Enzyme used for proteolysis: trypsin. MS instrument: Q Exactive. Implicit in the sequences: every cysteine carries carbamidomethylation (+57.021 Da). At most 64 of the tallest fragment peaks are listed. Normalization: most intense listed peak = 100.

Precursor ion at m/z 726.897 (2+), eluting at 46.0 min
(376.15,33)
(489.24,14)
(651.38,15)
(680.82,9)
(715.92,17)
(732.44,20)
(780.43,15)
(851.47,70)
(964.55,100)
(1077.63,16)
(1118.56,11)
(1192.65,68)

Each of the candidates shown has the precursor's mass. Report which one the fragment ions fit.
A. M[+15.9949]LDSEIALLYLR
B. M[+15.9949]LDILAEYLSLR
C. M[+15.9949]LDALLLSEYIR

B, i.e. M[+15.9949]LDILAEYLSLR. Ion types: b and y; matched: 3 for A, 8 for B and 4 for C.

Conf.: 99%
Matched peaks: 376.15: b3, 489.24: b4, 651.38: y5, 780.43: y6, 851.47: y7, 964.55: y8, 1077.63: y9, 1192.65: y10